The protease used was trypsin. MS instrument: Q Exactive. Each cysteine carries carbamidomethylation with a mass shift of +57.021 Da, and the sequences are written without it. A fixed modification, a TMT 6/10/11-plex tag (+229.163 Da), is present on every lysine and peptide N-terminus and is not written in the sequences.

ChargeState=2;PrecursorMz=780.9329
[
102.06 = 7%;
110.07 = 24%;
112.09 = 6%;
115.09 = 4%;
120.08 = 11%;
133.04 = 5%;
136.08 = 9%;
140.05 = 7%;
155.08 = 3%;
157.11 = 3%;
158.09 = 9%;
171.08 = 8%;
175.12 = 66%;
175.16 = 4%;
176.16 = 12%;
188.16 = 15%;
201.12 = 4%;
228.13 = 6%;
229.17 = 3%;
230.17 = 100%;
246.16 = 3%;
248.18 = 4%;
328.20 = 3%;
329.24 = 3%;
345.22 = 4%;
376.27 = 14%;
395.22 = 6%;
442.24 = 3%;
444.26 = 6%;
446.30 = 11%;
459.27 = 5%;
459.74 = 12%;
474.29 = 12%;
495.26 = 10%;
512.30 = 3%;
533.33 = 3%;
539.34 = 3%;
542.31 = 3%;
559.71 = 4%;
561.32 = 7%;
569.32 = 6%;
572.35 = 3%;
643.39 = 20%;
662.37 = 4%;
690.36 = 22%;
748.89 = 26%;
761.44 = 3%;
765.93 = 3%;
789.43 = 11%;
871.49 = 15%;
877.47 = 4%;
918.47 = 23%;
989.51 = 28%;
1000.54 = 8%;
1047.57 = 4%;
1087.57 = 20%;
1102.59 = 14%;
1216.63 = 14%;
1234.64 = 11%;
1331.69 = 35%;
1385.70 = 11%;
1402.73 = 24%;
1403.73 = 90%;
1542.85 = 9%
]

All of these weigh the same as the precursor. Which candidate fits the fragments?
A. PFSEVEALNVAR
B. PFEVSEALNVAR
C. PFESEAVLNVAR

Chosen: A (PFSEVEALNVAR). Matched b and y ions stand at 18 for A, 14 for B and 13 for C.

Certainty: 99%
Fragment matches:
230.17 → cleaved tag
175.12 → y1
989.51 → b7
918.47 → b6
690.36 → b4
1087.57 → y10
643.39 → y6
871.49 → y8
1216.63 → b9
1102.59 → b8
474.29 → b2
446.30 → a2
1234.64 → y11
789.43 → b5
120.08 → immonium F
158.09 → y1-NH3
1000.54 → y9
102.06 → immonium E
561.32 → b3
112.09 → immonium R-NH3
459.27 → y4
345.22 → y3
662.37 → a4
533.33 → a3
328.20 → y3-NH3
761.44 → a5
572.35 → y5
246.16 → y2
157.11 → y1-H2O
442.24 → y4-NH3